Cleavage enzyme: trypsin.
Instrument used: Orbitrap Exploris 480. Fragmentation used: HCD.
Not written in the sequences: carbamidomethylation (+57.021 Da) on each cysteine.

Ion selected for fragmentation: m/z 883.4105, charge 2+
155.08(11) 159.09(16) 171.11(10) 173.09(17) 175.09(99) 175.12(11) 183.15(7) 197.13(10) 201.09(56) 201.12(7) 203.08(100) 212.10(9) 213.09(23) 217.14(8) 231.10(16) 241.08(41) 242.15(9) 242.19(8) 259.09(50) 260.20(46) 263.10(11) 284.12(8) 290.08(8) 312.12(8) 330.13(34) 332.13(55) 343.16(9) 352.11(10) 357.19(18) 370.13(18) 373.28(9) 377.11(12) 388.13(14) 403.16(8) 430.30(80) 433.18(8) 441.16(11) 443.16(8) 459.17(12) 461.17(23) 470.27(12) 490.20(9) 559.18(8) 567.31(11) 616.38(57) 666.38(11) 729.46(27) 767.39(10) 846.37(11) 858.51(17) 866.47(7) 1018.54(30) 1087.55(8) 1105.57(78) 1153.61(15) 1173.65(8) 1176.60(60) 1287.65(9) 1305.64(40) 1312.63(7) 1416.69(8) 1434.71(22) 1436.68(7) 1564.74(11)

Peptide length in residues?
Peptide length = 15 residues.

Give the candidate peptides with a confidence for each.
MAEEEASCELWGLLK (0.99)

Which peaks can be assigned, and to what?
260.20 [y2+] | 373.28 [y3+] | 430.30 [y4+] | 616.38 [y5+] | 729.46 [y6+] | 858.51 [y7+] | 1018.54 [y8+] | 1105.57 [y9+] | 1176.60 [y10+] | 1305.64 [y11+] | 203.08 [b2+] | 332.13 [b3+] | 461.17 [b4+] | 242.19 [y2-H2O+] | 1087.55 [y9-H2O+] | 1416.69 [y12-H2O+] | 443.16 [b4-H2O+] | 175.09 [a2+] | 433.18 [a4+] | 171.11 [internal GL] | 173.09 [internal AE-CO] | 201.09 [internal AE] | 231.10 [internal EE-CO] | 241.08 [internal EE-H2O] | 259.09 [internal EE] | 290.08 [internal CE] | 312.12 [internal AEE-H2O] | 330.13 [internal AEE] | 357.19 [internal LWG] | 370.13 [internal EEE-H2O] | 377.11 [internal SCE] | 388.13 [internal EEE] | 403.16 [internal CEL] | 459.17 [internal AEEE] | 490.20 [internal SCEL] | 159.09 [Imm-W]

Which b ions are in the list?
b2, b3 and b4.

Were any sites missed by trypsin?
No.